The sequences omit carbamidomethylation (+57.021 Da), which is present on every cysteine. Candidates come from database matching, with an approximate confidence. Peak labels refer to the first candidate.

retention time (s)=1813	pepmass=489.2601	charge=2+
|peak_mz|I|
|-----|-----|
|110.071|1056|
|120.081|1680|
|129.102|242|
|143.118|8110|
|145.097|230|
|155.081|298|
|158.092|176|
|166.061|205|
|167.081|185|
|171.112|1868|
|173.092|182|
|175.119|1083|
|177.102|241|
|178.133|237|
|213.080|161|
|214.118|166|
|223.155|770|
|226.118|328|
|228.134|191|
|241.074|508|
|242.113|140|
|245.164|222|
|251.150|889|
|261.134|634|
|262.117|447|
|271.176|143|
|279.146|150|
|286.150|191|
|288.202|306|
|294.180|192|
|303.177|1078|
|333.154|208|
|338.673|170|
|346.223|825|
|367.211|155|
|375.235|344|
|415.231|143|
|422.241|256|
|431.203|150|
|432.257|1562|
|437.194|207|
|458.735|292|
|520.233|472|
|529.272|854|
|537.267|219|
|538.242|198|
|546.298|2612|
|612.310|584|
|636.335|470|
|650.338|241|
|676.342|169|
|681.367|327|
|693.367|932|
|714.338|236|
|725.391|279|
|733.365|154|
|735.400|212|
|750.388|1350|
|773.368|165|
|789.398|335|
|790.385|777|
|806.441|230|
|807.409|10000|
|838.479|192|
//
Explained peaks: 120.081 = immonium F, 143.118 = a2, 158.092 = y1-NH3, 171.112 = b2, 175.119 = y1, 214.118 = internal VGG, 228.134 = b3, 262.117 = internal FN, 271.176 = y2-NH3, 288.202 = y2, 338.673 = y6-NH3²⁺, 375.235 = y3, 415.231 = y4-NH3, 432.257 = y4, 529.272 = y5-NH3, 546.298 = y5, 676.342 = y6-NH3, 693.367 = y6, 733.365 = y7-NH3, 750.388 = y7, 789.398 = y8-H2O, 790.385 = y8-NH3, 807.409 = y8
Putative peptide: AVGGFNGSLR
Confidence: 99%
Runners-up: nothing close
PTMs: none
Formula: C42H68N14O13
Calculated mass: 976.5090 Da

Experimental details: The sample under study is from Homo sapiens. Dissociation method: HCD.